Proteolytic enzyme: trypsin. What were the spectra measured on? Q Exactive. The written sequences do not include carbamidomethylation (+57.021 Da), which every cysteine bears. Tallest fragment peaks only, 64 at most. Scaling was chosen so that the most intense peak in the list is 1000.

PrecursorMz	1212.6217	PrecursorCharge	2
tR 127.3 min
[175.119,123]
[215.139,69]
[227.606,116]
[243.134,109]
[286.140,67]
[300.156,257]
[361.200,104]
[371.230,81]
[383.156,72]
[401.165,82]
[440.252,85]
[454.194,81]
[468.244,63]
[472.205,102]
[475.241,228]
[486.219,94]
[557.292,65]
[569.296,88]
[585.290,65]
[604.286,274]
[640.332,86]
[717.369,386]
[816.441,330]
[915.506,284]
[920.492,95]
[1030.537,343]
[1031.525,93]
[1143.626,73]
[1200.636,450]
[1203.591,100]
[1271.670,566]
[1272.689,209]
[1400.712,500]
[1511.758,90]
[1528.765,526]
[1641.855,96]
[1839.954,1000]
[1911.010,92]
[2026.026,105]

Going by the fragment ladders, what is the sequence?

The precursor ion at m/z 1212.6217 carries charge 2+, so its neutral mass is 2423.229 Da.

y series | from C-terminus | start H2O + H+ (19.018):
y1 175.119: +156.101 = R
y2 361.200: +186.081 = W
y3 475.241: +114.041 = N
y4 604.286: +129.045 = E
y5 717.369: +113.083 = L/I
y6 816.441: +99.072 = V
y7 915.506: +99.065 = V
y8 1030.537: +115.031 = D
y9 1143.626: +113.089 = L/I
y10 1200.636: +57.010 = G
y11 1271.670: +71.034 = A
y12 1400.712: +129.042 = E
y13 1528.765: +128.053 = Q
y14 1641.855: +113.090 = L/I
y16 1839.954: +198.099 = possibly P + T
y17 1911.010: +71.056 = A
y18 2026.026: +115.016 = D
Gap from the last y ion to MH+: 398.21 = a stretch that the mass alone does not identify

b series, reading in from the N-terminus, initial value a proton (1.007):
b2 243.134: +242.127 = possibly E + L/I, or K + N
b3 300.156: +57.022 = G
b 585.290: +285.134 = possibly E + R, or V + W

Joining the ladders at b 300.156 and y 2026.026: 99.06 = V

Together the steps give {242.127}GVDA{198.099}LQEAGLDVVLENWR, with each open stretch written as its mass. Each L may be isoleucine.

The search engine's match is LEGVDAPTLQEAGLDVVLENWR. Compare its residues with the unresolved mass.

- LE: calculated 242.127, observed 242.127
- PT: calculated 198.100, observed 198.099
Total: 2423.233 Da calculated, 2423.229 Da from the precursor.

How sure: 99%
Assigned peaks: 1839.954 y16, 1271.670 y11, 1528.765 y13, 1400.712 y12, 1200.636 y10, 717.369 y5, 1030.537 y8, 816.441 y6, 915.506 y7, 604.286 y4, 300.156 b3, 475.241 y3, 175.119 y1, 243.134 b2, 2026.026 y18, 361.200 y2, 1641.855 y14, 920.492 y16 2+, 1911.010 y17, 1511.758 y13-NH3, 569.296 internal PTLQE, 640.332 internal PTLQEA, 440.252 internal PTLQ, 401.165 internal EGVD, 1143.626 y9, 215.139 a2, 286.140 internal EGV, 585.290 b6, 557.292 a6